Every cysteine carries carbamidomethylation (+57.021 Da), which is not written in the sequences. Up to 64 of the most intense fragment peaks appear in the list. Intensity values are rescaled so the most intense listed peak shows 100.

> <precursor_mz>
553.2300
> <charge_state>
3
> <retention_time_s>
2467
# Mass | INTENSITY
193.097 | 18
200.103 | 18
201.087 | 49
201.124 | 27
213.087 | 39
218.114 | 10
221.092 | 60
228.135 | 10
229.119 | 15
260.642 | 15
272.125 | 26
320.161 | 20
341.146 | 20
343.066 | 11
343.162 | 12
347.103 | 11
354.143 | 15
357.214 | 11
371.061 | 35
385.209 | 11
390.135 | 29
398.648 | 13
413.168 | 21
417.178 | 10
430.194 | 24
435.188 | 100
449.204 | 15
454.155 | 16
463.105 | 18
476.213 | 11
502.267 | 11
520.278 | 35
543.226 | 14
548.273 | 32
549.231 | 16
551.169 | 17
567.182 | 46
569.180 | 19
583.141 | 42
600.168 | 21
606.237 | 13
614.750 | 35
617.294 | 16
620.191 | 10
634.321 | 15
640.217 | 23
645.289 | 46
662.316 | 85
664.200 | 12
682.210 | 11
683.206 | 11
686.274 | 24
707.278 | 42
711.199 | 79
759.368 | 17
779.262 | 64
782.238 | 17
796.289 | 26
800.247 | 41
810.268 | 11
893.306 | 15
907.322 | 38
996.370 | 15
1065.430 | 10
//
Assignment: YGVDINPVCADPDQA, carrying an aluminium ion in place of three protons (+23.958 Da) at an undetermined site 0.90
Protein: NADH-ubiquinone oxidoreductase-like protein (CTHT_0016630, G0S2B3)
Observed mass: 1656.668 Da
Ions assigned: 193.097 is a2, 200.103 is y2-H2O, 201.087 is y2-NH3, 218.114 is y2, 221.092 is b2, 272.125 is int GVD, 320.161 is b3, 341.146 is int PDQ, 343.162 is int DIN, 371.061 is int CAD[+23.9581], 385.209 is int GVDI, 413.168 is y4-NH3, 417.178 is b4-H2O, 430.194 is y4, 435.188 is b4, 520.278 is a5, 548.273 is b5, 551.169 is y5-H2O, 567.182 is int PVCAD[+23.9581], 569.180 is y5, 634.321 is a6, 640.217 is y6, 645.289 is b6-NH3, 662.316 is b6, 759.368 is b7, 782.238 is y7-H2O, 800.247 is y7, 996.370 is y9

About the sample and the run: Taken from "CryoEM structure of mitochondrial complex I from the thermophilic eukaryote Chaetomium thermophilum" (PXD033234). In terms of species, the sample is from Thermochaetoides thermophila. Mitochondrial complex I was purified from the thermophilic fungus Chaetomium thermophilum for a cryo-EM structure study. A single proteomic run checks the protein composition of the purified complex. Experimental condition: material: purified mitochondrial complex I. Proteins were digested with trypsin. Precursors were fragmented using HCD; instrument: Orbitrap Fusion Lumos.